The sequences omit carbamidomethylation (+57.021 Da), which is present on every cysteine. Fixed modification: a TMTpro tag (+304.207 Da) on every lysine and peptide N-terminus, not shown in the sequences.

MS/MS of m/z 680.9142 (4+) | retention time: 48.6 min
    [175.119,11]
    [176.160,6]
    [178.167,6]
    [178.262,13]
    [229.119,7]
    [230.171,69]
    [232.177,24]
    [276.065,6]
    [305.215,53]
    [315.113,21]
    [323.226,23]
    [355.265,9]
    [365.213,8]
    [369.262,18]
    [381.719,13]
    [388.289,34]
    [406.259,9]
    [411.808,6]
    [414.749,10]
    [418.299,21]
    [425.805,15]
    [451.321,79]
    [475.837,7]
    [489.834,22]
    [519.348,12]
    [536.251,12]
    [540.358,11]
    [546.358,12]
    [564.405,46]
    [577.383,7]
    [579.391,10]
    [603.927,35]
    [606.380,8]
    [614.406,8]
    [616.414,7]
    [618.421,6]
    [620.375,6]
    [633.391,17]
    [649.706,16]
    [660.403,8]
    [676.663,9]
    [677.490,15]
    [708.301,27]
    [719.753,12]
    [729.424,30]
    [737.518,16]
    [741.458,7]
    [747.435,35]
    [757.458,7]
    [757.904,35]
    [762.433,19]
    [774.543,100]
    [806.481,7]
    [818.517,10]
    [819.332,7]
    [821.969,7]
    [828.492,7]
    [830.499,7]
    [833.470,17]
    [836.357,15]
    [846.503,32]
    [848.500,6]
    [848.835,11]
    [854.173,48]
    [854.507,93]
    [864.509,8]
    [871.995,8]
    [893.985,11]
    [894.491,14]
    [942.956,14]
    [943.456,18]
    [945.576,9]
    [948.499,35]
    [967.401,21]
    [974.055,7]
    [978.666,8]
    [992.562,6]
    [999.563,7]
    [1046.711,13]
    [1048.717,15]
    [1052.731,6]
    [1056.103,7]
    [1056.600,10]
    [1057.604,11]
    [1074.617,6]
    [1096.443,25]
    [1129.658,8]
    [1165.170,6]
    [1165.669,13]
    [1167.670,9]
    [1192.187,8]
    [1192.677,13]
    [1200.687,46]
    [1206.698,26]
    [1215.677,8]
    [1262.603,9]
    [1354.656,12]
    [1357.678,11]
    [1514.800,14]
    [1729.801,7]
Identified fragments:
305.215,cleaved tag
369.262,b1++
425.805,b2++
451.321,y1
489.834,b3++
540.358,b4++
564.405,y2
603.927,y5++
620.375,b5++
649.706,b8+++
676.663,precursor-NH3++++
677.490,y3
719.753,b10+++
737.518,b1
741.458,y7++
757.904,b7++
774.543,y4
871.995,y9++
974.055,b8++
978.666,b3
992.562,y11++
1514.800,b7
Putative IDs:
- KLQTCCDKPLLK	high
Theoretical neutral mass: 2719.6235 Da | Matched intensity: 31% | Backbone bonds with an ion: 10 of 11 | Protein: Albumin (Alb, P07724) | Organism: Mus musculus | Specificity: one end was not made by the enzyme | Order taken from the database: C6-D7

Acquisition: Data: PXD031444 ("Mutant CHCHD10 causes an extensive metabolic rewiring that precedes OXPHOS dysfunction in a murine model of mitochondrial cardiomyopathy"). The biological source of the sample is Mus musculus. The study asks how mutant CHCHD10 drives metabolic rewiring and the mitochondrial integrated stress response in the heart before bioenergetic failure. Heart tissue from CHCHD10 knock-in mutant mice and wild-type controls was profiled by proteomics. Recorded for this sample: material: heart. Digest: trypsin. The instrument in this experiment was Orbitrap Fusion Lumos; ions were fragmented by HCD.